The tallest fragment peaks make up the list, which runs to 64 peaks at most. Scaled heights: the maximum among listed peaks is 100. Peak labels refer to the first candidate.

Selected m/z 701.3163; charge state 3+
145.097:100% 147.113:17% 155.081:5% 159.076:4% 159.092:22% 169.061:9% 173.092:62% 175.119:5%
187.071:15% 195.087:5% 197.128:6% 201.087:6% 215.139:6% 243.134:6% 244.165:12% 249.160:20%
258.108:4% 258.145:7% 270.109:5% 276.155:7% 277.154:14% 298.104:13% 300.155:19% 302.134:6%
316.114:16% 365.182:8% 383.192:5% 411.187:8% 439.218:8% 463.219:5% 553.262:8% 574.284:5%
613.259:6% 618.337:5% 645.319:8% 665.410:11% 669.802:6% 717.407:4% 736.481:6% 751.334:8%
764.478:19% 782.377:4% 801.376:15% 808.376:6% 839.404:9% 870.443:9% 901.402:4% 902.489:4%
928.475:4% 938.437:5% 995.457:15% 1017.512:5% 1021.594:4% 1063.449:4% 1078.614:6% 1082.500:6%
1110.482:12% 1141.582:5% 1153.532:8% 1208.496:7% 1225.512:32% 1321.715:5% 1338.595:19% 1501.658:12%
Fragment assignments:
| m/z | ion |
|---|---|
| 147.113 | y1 |
| 276.155 | y2 |
| 439.218 | y3 |
| 553.262 | y4 |
| 801.376 | y6 |
| 938.437 | y7 |
| 995.457 | y8 |
| 1110.482 | y9 |
| 1225.512 | y10 |
| 613.259 | y10++ |
| 1338.595 | y11 |
| 669.802 | y11++ |
| 1501.658 | y12 |
| 751.334 | y12++ |
| 173.092 | b2 |
| 302.134 | b3 |
| 258.145 | y2-H2O |
| 155.081 | b2-H2O |
| 145.097 | a2 |
| 159.076 | internal EG-CO |
| 169.061 | internal EG-H2O |
| 187.071 | internal EG |
| 195.087 | internal GH |
| 201.087 | internal AE |
| 215.139 | internal EL-CO |
| 243.134 | internal EL |
| 249.160 | internal LY-CO |
| 258.108 | internal AEG |
| 277.154 | internal LY |
| 298.104 | internal EGE-H2O |
| 300.155 | internal GEL |
| 316.114 | internal EGE |
| 463.219 | internal GELY |
Leading candidate: TAEGELYIDDGHTFNYEK 99%
Mods: none; Share of listed intensity explained: 69%; Cleavages seen: 13 of 17; Organism: Dicentrarchus labrax
Further peaks fit a co-eluting peptide: RIPVQAVWAGWGHASENPK (3+, m/z 701.70): y2 244.165, y5 574.284, y6 645.319, b6 665.410, b7 764.478, y7 782.377, y8 839.404, b9 1021.594, b10 1078.614, y10 1082.500, y11 1153.532, b12 1321.715

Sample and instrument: The sample comes from Dicentrarchus labrax. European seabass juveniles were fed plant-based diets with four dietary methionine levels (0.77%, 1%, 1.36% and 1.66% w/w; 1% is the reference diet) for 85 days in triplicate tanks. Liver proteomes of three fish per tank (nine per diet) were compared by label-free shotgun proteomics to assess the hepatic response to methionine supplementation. Conditions of this sample: material: liver; time: 85 days of feeding. Proteolysis was carried out with trypsin. Data were collected on Q Exactive.